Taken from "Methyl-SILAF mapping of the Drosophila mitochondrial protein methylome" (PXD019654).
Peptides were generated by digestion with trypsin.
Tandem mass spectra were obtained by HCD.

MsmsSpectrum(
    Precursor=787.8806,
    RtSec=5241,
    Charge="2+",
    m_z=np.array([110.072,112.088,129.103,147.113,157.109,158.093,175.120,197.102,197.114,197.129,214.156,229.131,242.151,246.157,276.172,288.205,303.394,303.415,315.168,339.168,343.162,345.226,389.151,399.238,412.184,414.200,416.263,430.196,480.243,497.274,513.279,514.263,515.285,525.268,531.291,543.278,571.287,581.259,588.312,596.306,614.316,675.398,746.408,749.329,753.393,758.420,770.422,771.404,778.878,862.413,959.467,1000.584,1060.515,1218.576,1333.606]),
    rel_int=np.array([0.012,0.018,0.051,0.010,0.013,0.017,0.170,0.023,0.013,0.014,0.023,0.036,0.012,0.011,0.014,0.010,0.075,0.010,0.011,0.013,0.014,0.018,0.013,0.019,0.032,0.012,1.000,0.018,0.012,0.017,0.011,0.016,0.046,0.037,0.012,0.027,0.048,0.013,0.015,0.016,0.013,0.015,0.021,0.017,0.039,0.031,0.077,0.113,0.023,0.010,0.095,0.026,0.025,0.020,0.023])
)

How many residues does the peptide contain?
The peptide is 14 residues long.

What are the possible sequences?
QLDGTTPIC[+57.0215]EDIGR
Reliability: very strong, 98%

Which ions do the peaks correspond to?
175.120 = y1 | 959.467 = y8 | 571.287 = y5-H2O | 1060.515 = y9 | 1333.606 = y12 | 214.156 = a2 | 778.878 = precursor-H2O^2 | 1218.576 = y11 | 112.088 = imm R-NH3 | 345.226 = y3 | 158.093 = y1-NH3 | 749.329 = y6 | 157.109 = y1-H2O | 339.168 = b3-H2O | 414.200 = b4 | 242.151 = b2 | 862.413 = y7

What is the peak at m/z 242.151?
mz=242.151; ion=b2; description=the first 2 residues (QL), charge 1+

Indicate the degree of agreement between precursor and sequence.
A theoretical m/z of 787.8776 puts the error at +3.8 ppm.

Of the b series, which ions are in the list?
b2 and b4.

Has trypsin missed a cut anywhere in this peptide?
Missed sites: 0.